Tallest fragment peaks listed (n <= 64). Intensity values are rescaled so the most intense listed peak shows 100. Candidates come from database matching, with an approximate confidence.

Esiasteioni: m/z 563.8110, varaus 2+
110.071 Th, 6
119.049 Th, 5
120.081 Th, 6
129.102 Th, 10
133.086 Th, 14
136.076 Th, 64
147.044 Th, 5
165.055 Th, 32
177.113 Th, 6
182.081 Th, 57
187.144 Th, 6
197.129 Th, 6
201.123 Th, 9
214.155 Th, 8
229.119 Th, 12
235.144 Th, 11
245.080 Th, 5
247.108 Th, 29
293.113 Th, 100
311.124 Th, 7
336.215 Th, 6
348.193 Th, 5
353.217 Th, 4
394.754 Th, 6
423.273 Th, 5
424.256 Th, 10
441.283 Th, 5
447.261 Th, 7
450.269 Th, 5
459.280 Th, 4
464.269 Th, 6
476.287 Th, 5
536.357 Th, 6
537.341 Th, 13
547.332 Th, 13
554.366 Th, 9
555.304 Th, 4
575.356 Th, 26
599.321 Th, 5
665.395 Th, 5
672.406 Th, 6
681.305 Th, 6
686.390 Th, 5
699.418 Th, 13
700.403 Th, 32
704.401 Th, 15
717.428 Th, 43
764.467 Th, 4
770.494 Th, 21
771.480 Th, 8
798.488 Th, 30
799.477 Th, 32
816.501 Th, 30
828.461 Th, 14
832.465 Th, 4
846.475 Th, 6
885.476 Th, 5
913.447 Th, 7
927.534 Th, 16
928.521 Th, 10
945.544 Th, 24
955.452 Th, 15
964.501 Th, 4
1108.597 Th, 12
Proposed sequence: QLKAIYVEY (prob. 99%)
Modified residues: none | Elemental formula: C54H83N11O15 | Calculated mass: 1125.6070 Da | Matched intensity: 63% | Bond coverage: 6 of 8 | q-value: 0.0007 | Taxon: Homo sapiens | Measured neutral mass: 1125.607 Da
Peak identities:
ion	m/z
y1	182.08
y2	311.12
y7	885.48
b4	441.28
b5	554.37
b6	717.43
b7	816.50
b8	945.54
y2-H2O	293.11
b3-NH3	353.22
b4-H2O	423.27
b4-NH3	424.26
b5-H2O	536.36
b5-NH3	537.34
b6-H2O	699.42
b6-NH3	700.40
b7-H2O	798.49
b7-NH3	799.48
b8-H2O	927.53
b8-NH3	928.52
b8-H2O++	464.27
a2	214.16
precursor-NH3++	555.30
int(VE-CO)	201.12
int(VE)	229.12
int(AIY)	348.19
int(AIYV)	447.26
int(KAIY)	476.29
Y immonium	136.08

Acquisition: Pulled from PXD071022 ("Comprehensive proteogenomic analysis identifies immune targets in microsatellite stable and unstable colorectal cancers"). The material is from Homo sapiens. Sample conditions: material: primary tumor tissue (colon); clinical group: colorectal adenocarcinoma; extract: HLA class I peptides (W6/32 immunoprecipitation). Keep in mind that nobody digested this sample with a protease before measuring it. Acquisition was done on Orbitrap Ascend.